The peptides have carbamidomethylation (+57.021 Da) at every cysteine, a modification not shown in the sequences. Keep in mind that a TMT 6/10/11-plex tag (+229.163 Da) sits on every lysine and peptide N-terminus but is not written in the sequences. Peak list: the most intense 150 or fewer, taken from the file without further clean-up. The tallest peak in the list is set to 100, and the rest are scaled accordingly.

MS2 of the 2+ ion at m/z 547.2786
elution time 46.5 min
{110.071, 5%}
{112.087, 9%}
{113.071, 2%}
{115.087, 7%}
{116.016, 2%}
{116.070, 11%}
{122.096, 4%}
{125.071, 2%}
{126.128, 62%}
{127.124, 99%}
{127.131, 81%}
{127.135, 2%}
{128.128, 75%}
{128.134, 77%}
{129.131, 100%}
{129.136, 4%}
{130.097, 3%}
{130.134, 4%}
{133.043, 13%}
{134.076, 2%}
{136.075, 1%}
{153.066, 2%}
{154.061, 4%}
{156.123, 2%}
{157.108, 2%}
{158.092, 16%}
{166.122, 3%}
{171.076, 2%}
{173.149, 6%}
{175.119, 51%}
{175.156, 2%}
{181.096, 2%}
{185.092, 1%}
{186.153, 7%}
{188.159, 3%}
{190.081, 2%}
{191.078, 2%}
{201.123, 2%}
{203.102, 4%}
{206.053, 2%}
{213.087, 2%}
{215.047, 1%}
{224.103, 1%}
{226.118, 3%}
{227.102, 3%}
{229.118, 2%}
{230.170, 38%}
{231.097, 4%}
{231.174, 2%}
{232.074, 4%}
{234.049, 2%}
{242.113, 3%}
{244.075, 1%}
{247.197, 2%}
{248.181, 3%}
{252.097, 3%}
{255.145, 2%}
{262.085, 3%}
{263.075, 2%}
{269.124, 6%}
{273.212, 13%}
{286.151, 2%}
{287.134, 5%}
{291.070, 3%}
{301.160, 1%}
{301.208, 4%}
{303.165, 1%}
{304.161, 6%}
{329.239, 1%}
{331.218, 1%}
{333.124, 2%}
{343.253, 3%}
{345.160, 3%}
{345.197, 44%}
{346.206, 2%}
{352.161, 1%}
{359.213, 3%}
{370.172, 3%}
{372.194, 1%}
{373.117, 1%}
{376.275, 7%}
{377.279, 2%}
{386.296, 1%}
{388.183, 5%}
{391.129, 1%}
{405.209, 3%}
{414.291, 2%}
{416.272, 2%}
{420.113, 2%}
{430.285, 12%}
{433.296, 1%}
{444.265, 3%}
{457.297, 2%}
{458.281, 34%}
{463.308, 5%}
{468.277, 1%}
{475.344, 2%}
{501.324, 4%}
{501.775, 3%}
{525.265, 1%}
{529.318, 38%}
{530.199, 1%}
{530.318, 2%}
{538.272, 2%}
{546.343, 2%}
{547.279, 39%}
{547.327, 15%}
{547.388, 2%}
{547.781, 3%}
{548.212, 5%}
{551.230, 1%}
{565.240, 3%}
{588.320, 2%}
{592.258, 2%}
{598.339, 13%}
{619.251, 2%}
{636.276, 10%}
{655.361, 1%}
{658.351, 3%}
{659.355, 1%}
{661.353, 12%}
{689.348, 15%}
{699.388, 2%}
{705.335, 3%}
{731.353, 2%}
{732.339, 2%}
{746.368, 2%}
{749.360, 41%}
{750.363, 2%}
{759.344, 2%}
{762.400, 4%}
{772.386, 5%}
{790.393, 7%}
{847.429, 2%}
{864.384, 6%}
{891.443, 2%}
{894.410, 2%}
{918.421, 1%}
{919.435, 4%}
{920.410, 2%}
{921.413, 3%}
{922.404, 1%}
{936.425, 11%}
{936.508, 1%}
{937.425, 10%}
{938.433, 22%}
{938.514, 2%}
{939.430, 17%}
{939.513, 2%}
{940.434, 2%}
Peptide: DIACTER (confidence 0.99)
Mods: only the fixed ones
Formula: C41[13C]4H77N12[15N]O16S
Precursor error: -0.9 ppm
Intensity explained: 74%
Backbone bonds with an ion: 6 of 6
Protein: GDNF family receptor alpha-1 (GFRA1, P56159)
Protein's organism: Homo sapiens
Measured neutral mass: 1092.543 Da
Matched peaks: 112.087 = imm(R-NH3), 126.128 = tag reporter, 127.124 = tag reporter, 127.131 = tag reporter, 127.135 = tag reporter, 128.128 = tag reporter, 128.134 = tag reporter, 129.131 = tag reporter, 129.136 = tag reporter, 130.134 = tag reporter, 133.043 = imm(C(cam)), 157.108 = y1-H2O, 158.092 = y1-NH3, 175.119 = y1, 203.102 = int TE-CO, 213.087 = int TE-H2O, 230.170 = tag ion, 231.097 = int TE, 231.174 = tag ion M+1, 232.074 = int AC, 244.075 = int CT-H2O, 262.085 = int CT, 286.151 = y2-H2O, 287.134 = y2-NH3, 304.161 = y2, 333.124 = int ACT, 345.160 = int IAC, 345.197 = b1, 373.117 = int CTE-H2O, 388.183 = y3-NH3, 391.129 = int CTE, 405.209 = y3, 430.285 = a2, 458.281 = b2, 501.324 = a3, 529.318 = b3, 530.318 = b3 M+1, 538.272 = precursor-H2O^2, 547.279 = precursor^2, 547.781 = precursor^2 M+1, 565.240 = y4, 619.251 = y5-NH3, 636.276 = y5, 661.353 = a4, 689.348 = b4, 731.353 = y6-H2O, 732.339 = y6-NH3, 749.360 = y6, 750.363 = y6 M+1, 762.400 = a5, 772.386 = b5-H2O, 790.393 = b5, 891.443 = a6, 919.435 = b6

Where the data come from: The analysed material came from Homo sapiens. Experimental condition: strain: KKU-055; material: biliary tract cancer cells; extract: whole proteome. The proteins underwent trypsin digestion. For these measurements the instrument was Q Exactive.